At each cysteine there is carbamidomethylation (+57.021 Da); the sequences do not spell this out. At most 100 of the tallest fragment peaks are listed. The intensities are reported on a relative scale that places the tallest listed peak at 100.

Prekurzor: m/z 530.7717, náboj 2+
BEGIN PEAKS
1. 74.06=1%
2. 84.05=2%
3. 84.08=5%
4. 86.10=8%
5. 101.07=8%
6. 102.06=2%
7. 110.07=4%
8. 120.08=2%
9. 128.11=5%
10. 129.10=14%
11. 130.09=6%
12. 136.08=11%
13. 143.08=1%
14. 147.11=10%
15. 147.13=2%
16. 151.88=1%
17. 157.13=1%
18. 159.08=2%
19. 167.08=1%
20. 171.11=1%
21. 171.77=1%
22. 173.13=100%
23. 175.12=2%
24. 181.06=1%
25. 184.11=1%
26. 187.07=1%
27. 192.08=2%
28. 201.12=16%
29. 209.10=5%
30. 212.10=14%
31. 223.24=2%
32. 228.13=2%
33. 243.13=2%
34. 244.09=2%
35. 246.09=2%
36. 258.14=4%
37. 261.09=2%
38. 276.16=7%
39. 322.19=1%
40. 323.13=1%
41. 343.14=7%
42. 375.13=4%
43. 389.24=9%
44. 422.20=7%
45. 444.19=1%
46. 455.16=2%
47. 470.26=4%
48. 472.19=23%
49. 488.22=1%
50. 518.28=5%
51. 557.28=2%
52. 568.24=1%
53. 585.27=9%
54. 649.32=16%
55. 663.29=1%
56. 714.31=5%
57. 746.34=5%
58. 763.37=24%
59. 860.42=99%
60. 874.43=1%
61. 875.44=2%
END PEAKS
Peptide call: TVPNMEIEK
Estimated confidence: 99%
Chemical formula: C45H77N11O16S; Monoisotopic mass: 1059.5270 Da; Error: +1.7 ppm; Backbone bonds with an ion: 7 of 8; Observed mass: 1059.529 Da
Ions assigned:
147.11,y1
276.16,y2
389.24,y3
518.28,y4
649.32,y5
763.37,y6
860.42,y7
201.12,b2
129.10,y1-H2O
130.09,y1-NH3
258.14,y2-H2O
746.34,y6-NH3
422.20,y7-NH3++
74.06,a1
173.13,a2
184.11,int(PN-CO)
212.10,int(PN)
243.13,int(EI)
246.09,int(NM)
261.09,int(ME)
343.14,int(PNM)
375.13,int(NME)
472.19,int(PNME)
488.22,int(NMEI)
585.27,int(PNMEI)
714.31,int(PNMEIE)
84.05,E-H2O immonium
84.08,K-NH3 immonium
86.10,L/I immonium
102.06,E immonium

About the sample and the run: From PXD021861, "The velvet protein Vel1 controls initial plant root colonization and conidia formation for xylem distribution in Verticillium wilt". The biological material was derived from Verticillium dahliae JR2. Mycelium grown 72 h in potato dextrose medium; lysate GFP-Trap pull-down, glycine elution, chloroform-methanol precipitation, RapiGest, trypsin digestion, StageTip cleanup; nanoLC on PepMap C18 50 cm column, Q Exactive HF, HCD, label-free quantification. The sample: strain: JR2; material: mycelium; medium: potato dextrose medium; time: 72 h growth; extract: GFP-Trap affinity pull-down. Digestion enzyme: trypsin. The instrument was Q Exactive HF. Multiply charged fragments may be listed at their singly charged m/z, since the data were charge-deconvoluted.